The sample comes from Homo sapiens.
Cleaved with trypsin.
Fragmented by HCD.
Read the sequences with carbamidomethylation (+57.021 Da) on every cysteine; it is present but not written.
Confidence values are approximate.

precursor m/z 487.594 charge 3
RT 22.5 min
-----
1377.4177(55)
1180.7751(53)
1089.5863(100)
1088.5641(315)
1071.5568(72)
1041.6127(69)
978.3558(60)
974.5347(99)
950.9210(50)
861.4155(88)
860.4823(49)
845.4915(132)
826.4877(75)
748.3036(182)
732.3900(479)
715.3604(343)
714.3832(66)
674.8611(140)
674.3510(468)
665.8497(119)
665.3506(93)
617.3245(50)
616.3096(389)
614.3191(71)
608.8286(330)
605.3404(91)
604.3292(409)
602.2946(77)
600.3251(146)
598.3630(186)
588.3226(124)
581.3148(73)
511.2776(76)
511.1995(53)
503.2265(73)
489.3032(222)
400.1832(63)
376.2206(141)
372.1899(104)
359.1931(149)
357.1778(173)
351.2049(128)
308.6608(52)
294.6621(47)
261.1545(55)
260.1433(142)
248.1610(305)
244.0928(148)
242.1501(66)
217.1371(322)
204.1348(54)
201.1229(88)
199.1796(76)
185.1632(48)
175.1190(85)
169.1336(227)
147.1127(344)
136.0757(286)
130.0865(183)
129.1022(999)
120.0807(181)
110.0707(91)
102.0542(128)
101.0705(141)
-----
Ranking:
- IMKNEIQDLQTK	99%
Modified residues: none | Share of listed intensity explained: 68% | Bonds covered: 10 of 11 | Protein match: Guanylate-binding protein 1 (GBP1, P32455) | Protein's organism: Homo sapiens | Order not shown by the fragments: N4-E5
Ions assigned:
immonium Q: 101.0705
immonium E: 102.0542
y1-H2O: 129.1022
y1-NH3: 130.0865
y1: 147.1127
a2: 217.1371
int. IQ: 242.1501
int. NE: 244.0928
y2: 248.1610
int. MK: 260.1433
b5^2: 308.6608
int. NEI: 357.1778
y3-NH3: 359.1931
int. KNE: 372.1899
y3: 376.2206
y4: 489.3032
int. MKNE: 503.2265
a5: 588.3226
y10-NH3^2: 600.3251
y5: 604.3292
y10^2: 608.8286
b5: 616.3096
y11-H2O^2: 665.3506
y11-H2O^2 iso1: 665.8497
y11^2: 674.3510
y6-H2O: 714.3832
y6-NH3: 715.3604
y6: 732.3900
y9: 1088.5641